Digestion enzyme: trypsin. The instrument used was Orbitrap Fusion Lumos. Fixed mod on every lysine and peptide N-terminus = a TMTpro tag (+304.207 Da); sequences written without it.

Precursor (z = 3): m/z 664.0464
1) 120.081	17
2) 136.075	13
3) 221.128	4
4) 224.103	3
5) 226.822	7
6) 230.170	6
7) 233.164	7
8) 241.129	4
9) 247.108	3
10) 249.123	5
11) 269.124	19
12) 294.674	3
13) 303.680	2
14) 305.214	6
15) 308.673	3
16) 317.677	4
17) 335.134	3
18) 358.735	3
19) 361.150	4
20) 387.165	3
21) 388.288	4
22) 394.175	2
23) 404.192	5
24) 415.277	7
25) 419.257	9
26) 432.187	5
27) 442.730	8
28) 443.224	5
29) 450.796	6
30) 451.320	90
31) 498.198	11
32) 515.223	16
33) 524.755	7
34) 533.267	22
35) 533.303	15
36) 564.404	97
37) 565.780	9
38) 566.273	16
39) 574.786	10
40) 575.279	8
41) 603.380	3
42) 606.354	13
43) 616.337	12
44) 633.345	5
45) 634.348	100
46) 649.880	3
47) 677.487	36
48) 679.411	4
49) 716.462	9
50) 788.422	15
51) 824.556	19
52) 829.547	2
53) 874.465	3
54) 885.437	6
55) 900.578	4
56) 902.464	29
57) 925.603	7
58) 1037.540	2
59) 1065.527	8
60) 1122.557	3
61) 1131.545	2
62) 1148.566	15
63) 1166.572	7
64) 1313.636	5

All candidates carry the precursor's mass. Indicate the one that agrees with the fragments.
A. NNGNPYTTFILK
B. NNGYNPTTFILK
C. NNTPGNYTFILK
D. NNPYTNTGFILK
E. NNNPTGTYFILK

Result: C, NNTPGNYTFILK. Matches (b and y ions) = 10 for A, 10 for B, 13 for C, 8 for D and 9 for E.

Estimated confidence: 99%
Identified fragments: 634.348 -> b(3), 564.404 -> y(2), 451.320 -> y(1), 677.487 -> y(3), 902.464 -> b(6), 824.556 -> y(4), 269.124 -> PGN internal, 120.081 -> imm(F), 533.303 -> b(2), 788.422 -> b(5), 1148.566 -> b(8)-H2O, 136.075 -> imm(Y), 606.354 -> a(3), 616.337 -> b(3)-H2O, 419.257 -> b(1), 1065.527 -> b(7), 925.603 -> y(5), 1166.572 -> b(8), 305.214 -> tag ion, 885.437 -> b(6)-NH3, 432.187 -> PGNY internal, 249.123 -> TF internal, 1313.636 -> b(9), 221.128 -> TF-CO internal, 335.134 -> GNY internal, 874.465 -> a(6)